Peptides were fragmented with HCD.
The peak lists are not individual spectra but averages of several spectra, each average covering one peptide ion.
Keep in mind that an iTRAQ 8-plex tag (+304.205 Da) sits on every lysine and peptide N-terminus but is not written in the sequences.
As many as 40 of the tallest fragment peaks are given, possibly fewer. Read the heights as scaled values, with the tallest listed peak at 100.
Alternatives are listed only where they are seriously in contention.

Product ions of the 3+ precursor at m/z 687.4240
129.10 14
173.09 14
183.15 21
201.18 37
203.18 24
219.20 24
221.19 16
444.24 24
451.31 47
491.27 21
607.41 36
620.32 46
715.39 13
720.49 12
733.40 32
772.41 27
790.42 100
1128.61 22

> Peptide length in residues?
A total of 15 residues.

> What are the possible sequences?
GEELGPLAGVLIGVK (firm)

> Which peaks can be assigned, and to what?
y1 +K: 451.31
y3 +GV: 607.41
y4 +I: 720.49
b2 +GE: 491.27
b3 +E: 620.32
b4 +L: 733.40
b5 +G: 790.42
b9: 1128.61
b4-H2O: 715.39
b5-H2O: 772.41

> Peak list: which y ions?
y1, y3 and y4.

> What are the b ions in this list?
b2, b3, b4, b5 and b9.

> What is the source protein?
Glutamyl-tRNA(Gln) amidotransferase subunit A, chloroplastic/mitochondrial (GATA, Q9LI77), residues 102 to 116.

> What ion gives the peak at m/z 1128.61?
m/z 1128.61 is identified as b9, representing the first 9 residues (GEELGPLAG), charge 1+.